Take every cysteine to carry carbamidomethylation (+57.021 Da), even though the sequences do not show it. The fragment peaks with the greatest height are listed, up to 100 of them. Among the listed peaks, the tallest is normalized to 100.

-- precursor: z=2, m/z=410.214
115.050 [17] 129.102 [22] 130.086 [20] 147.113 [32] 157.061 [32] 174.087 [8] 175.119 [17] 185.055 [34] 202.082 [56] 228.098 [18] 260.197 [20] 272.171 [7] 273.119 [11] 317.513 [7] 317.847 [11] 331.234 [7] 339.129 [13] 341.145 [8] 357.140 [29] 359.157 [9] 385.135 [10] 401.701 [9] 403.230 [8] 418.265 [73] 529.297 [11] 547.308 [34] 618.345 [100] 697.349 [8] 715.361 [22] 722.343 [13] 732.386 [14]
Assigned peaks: 129.102 = y1-H2O+; 130.086 = y1-NH3+; 147.113 = y1+; 174.087 = a2+; 185.055 = b2-NH3+; 202.082 = b2+; 260.197 = y2+; 273.119 = b3+; 331.234 = y3+; 359.157 = int. AESA; 385.135 = b4-NH3+; 401.701 = precursor-NH3++; 418.265 = y4+; 529.297 = y5-H2O+; 547.308 = y5+; 618.345 = y6+; 715.361 = y7-NH3+; 732.386 = y7+
Proposed peptide: SNAESALK
Posterior probability: 99%
Modifications: none
Elemental formula: C33H58N10O14
Monoisotopic mass: 818.4134 Da
Matched intensity: 72%
Bonds covered: 7 of 7
Precursor neutral mass: 818.413 Da

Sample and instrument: Recorded for this sample: material: biological traces on historical clothing; extract: SDS-PAGE single band, trypsin digest. The enzyme used for digestion was trypsin. The instrument used was Orbitrap Astral.